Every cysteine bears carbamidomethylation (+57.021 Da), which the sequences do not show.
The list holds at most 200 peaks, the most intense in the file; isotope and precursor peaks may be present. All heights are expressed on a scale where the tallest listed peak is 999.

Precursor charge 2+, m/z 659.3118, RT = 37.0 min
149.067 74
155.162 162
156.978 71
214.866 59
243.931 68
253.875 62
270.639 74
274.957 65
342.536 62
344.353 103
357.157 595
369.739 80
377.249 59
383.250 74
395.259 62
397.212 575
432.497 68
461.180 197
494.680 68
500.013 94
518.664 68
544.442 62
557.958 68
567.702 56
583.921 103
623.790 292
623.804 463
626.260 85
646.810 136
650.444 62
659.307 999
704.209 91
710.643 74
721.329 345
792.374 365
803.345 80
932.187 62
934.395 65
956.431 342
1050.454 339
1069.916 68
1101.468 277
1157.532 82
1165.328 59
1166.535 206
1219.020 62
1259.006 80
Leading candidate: APVEEAFLY[Phospho]AK
Reliability: 99%
Modifications: phosphorylation on Y9
Elemental formula: C59H89N12O20P
Share of listed intensity explained: 41%
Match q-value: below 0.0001
From protein: Xaa-Pro aminopeptidase 3 (XPNPEP3, Q9NQH7)
Species: Homo sapiens
Assignments: b4 at 397.21, y3 at 461.18, y10²⁺ at 623.79, precursor²⁺ at 659.31, y5 at 721.33, y6 at 792.37, y8 at 1050.45

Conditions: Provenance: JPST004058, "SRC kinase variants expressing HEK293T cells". Sample from Homo sapiens. Recorded for this sample: strain: HEK293T; material: cell lysate; extract: TiO2 phosphopeptide enrichment. The proteins underwent trypsin digestion.